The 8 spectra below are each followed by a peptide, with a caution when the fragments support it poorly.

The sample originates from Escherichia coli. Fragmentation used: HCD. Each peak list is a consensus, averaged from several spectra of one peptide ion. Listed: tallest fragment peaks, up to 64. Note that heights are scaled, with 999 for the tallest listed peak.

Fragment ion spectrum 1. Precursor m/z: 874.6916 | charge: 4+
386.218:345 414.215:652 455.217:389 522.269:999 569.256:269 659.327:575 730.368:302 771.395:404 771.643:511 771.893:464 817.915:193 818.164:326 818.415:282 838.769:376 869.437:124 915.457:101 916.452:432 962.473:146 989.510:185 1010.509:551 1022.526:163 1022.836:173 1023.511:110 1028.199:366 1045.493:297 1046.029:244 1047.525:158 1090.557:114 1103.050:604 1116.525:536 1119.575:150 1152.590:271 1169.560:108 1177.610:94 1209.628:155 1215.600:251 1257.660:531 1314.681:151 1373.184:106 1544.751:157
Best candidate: AGVWPLEDNPLVNAPHIQSELVAEWAHPYSR [0.80] or (pam)-GVWPLEDNPLVNAPHIQSELVAEWAHPYSR [0.10]
Different peptides fit this precursor.
Fragment assignments for the leading candidate: 522.269 (y4), 414.215 (b4), 1103.050 (y19^2+), 659.327 (y5), 1010.509 (y17^2+), 1116.525 (y9), 1257.660 (y22^2+), 916.452 (y7), 455.217 (int PLED), 838.769 (y22^3+), 1028.199 (y27^3+), 386.218 (a4), 818.164 (y28^4+ iso1), 730.368 (y6), 1045.493 (y8), 818.415 (y28^4+ iso2), 1152.590 (y20^2+), 569.256 (int PLEDN), 1215.600 (y10), 1046.029 (y18^2+), 817.915 (y28^4+), 1544.751 (y13), 1314.681 (y23^2+)

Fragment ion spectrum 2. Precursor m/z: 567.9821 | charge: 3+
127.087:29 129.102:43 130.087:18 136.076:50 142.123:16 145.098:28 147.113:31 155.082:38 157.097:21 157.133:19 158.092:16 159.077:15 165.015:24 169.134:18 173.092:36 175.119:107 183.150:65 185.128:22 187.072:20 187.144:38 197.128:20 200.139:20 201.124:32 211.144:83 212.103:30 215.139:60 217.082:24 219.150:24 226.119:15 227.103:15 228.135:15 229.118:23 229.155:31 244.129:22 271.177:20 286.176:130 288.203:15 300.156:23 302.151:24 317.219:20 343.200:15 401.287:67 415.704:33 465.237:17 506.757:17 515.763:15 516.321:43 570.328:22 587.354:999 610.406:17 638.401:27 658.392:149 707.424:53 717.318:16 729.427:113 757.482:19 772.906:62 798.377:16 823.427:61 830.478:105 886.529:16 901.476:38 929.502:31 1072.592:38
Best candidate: LTGRPIC(diox)VTAAADILR [0.99]
Calculated monoisotopic mass: 1700.9243 Da | Residues whose order the peaks leave open: L1-T2, G3-I6, C7-V8
Fragment assignments: 587.354 (y5), 658.392 (y6), 729.427 (y7), 175.119 (y1), 830.478 (y8), 211.144 (int PI), 401.287 (y3), 183.150 (int PI-CO), 215.139 (b2), 516.321 (y4), 187.144 (a2), 155.082 (int TA-H2O), 173.092 (int TA), 201.124 (int VT), 145.098 (int TA-CO), 638.401 (b6), 229.118 (int DI), 300.156 (int ADI), 570.328 (y5-NH3), 244.129 (int TAA), 187.072 (int AD), 197.128 (b2-H2O), 271.177 (y2-NH3), 610.406 (a6), 158.092 (y1-NH3), 159.077 (int TG), 226.119 (int TAA-H2O), 343.200 (int VTAA), 288.203 (y2)

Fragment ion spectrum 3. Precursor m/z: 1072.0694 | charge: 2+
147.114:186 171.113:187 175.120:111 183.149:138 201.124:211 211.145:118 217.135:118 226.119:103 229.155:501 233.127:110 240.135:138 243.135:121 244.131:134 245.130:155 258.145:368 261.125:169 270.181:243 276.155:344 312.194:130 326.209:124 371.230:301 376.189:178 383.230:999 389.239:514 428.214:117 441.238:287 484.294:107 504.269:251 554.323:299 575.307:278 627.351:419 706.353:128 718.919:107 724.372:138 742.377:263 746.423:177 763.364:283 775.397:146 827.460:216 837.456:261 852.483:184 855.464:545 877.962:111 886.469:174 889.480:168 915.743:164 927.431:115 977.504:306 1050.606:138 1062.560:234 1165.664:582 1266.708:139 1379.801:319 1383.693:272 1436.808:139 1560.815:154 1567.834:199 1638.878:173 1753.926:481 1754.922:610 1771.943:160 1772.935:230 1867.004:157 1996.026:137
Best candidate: GLVTPVLR(cit)DVDTLGMADIEK [0.99]
Calculated monoisotopic mass: 2142.1242 Da | Residues whose order the peaks leave open: G1-L2, P5-D11, T12-L13
Fragment assignments: 1754.922 (b17), 389.239 (y3), 258.145 (y2-H2O), 276.155 (y2), 977.504 (y9), 371.230 (b4), 763.364 (y7), 575.307 (y5), 504.269 (y4), 270.181 (b3), 1772.935 (y16), 171.113 (b2), 147.114 (y1), 706.353 (y6), 877.962 (b17^2+)

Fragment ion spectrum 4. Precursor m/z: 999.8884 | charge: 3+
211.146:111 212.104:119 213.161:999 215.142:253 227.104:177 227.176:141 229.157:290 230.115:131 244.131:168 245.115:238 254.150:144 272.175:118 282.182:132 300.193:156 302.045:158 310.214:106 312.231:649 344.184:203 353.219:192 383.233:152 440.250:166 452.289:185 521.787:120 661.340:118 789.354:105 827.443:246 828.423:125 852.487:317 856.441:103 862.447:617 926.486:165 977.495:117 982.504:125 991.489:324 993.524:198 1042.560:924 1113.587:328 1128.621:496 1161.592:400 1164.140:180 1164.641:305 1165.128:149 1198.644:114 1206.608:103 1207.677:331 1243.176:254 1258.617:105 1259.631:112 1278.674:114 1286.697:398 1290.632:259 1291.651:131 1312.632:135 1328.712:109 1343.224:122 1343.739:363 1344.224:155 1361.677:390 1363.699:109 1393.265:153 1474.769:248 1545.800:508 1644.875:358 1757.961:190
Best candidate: LVVLSASAGITN(deam)LLVALAEGLEPGERFEK [0.90]
Calculated monoisotopic mass: 2996.6434 Da | Residues whose order the peaks leave open: L1-V2, L4-S7, A8-L13, G20-L21, P23-K29
Fragment assignments: 213.161 (b2), 312.231 (b3), 862.447 (y7), 1545.800 (y14), 1161.592 (y10), 1361.677 (y12), 1343.739 (y26^2+), 1644.875 (y15), 991.489 (y8), 1164.641 (y22^2+), 1290.632 (y11), 1474.769 (y13), 1757.961 (y16), 300.193 (int VLS), 1344.224 (y26^2+ iso1), 1393.265 (y27^2+), 1165.128 (y22^2+ iso1), 282.182 (int VLS-H2O), 1291.651 (y11 iso1), 230.115 (int ASA), 212.104 (int ASA-H2O), 1278.674 (y25-NH3^2+)

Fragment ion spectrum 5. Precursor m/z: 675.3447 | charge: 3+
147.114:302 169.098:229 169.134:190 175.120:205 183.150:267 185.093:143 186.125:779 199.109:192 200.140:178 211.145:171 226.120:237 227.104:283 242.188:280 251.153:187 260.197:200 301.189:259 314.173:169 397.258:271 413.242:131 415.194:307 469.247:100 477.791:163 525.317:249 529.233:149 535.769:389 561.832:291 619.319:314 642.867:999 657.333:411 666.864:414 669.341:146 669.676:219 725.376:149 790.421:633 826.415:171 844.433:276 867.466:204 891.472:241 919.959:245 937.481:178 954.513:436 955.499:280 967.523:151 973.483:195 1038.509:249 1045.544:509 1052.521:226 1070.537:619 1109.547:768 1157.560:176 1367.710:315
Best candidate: GKNDNKPLSPETW(diox)QHLK [0.99]
Calculated monoisotopic mass: 2023.0123 Da | Residues whose order the peaks leave open: G1-K2, N3-D4, P7-L8, T12-W13
Fragment assignments: 186.125 (b2), 1070.537 (y8), 954.513 (b9), 657.333 (b6), 535.769 (y8^2+), 1367.710 (y11), 415.194 (b4), 147.114 (y1), 227.104 (int PE), 242.188 (y2-H2O), 844.433 (y6), 397.258 (y3), 183.150 (int PL-CO), 525.317 (y4), 919.959 (y15^2+), 169.098 (b2-NH3), 1052.521 (y8-H2O), 669.676 (precursor-NH3^3+), 867.466 (b8), 260.197 (y2), 973.483 (y7), 199.109 (int PE-CO), 251.153 (int HL), 937.481 (b9-NH3), 1157.560 (y9), 211.145 (int PL), 826.415 (y6-H2O), 529.233 (b5), 669.341 (precursor-H2O^3+), 185.093 (int SP), 469.247 (b9-NH3^2+)

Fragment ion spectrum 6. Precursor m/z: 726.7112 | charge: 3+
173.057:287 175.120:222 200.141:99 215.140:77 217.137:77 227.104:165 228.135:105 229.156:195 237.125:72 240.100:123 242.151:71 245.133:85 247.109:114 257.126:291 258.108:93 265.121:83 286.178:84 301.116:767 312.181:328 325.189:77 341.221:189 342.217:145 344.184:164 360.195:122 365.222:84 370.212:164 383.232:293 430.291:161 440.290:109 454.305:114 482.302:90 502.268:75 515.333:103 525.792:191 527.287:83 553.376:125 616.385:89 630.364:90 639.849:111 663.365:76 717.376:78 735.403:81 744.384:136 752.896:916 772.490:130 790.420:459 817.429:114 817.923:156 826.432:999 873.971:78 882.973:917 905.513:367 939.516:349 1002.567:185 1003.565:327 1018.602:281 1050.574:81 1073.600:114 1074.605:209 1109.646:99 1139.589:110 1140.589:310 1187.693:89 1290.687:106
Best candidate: (carb)-EQIIFPEIDYDKVDRVR [0.99]
Calculated monoisotopic mass: 2177.1117 Da | Residues whose order the peaks leave open: P6-E7, I8-D9, Y10-D11, K12-D14, R15-V16
Fragment assignments: 826.432 (y13^2+), 882.973 (y14^2+), 752.896 (y12^2+), 301.116 (b2), 939.516 (y15^2+), 173.057 (b1), 175.120 (y1), 525.792 (y8^2+), 227.104 (int PE), 430.291 (y3), 817.923 (y13-NH3^2+), 744.384 (y12-NH3^2+), 772.490 (y6), 639.849 (y10^2+), 245.133 (int FP), 527.287 (b4), 1050.574 (y8), 873.971 (y14-H2O^2+), 217.137 (int FP-CO), 242.151 (int QI)

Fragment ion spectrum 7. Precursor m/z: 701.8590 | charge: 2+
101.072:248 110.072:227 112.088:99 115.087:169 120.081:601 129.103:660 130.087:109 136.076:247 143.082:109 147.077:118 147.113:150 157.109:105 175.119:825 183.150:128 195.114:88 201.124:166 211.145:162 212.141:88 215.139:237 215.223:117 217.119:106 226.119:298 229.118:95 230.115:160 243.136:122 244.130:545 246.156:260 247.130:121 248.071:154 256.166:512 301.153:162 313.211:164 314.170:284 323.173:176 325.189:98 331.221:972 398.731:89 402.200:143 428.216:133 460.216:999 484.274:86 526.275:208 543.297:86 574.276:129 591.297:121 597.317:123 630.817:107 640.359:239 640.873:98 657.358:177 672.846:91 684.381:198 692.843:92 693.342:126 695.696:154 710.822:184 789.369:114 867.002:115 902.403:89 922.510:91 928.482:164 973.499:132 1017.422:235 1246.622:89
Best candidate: AALIDC(cam)L(diox)APDRR [0.99]
Calculated monoisotopic mass: 1401.7034 Da | Residues whose order the peaks leave open: I4-D5, C6-L7, P9-D10
Fragment assignments: 460.216 (y7^2+), 331.221 (y2), 175.119 (y1), 256.166 (b3), 314.170 (int L(diox)AP), 1017.422 (y8-NH3), 526.275 (y4-NH3), 657.358 (y11-H2O^2+), 115.087 (a2), 313.211 (y2-H2O), 574.276 (y9^2+), 693.342 (precursor-NH3^2+), 597.317 (y5-NH3), 789.369 (b7), 143.082 (b2), 630.817 (y10^2+), 157.109 (y1-H2O), 112.088 (immonium R-NH3), 692.843 (precursor-H2O^2+), 902.403 (y7-NH3), 484.274 (b5), 543.297 (y4)

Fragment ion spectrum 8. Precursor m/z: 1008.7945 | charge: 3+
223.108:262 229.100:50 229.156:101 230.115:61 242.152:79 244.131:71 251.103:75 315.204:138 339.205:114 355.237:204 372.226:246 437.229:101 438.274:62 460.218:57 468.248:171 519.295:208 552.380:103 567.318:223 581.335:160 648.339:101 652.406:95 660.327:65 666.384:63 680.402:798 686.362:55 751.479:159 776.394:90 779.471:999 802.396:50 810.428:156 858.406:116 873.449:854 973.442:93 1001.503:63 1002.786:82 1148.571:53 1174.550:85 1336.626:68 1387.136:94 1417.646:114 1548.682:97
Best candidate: SYTCNQFSLSSERPMIGFCPGAEFGPAK [0.90]
Calculated monoisotopic mass: 3023.3616 Da | Residues whose order the peaks leave open: S1-Y2, T3-C19, G21-A22, P26-K28
Fragment assignments: 873.449 (y9), 223.108 (a2), 372.226 (y4), 519.295 (y5), 315.204 (y3), 437.229 (y9^2+), 648.339 (y6), 776.394 (y8), 1002.786 (precursor-H2O^3+), 251.103 (b2), 460.218 (int SSER)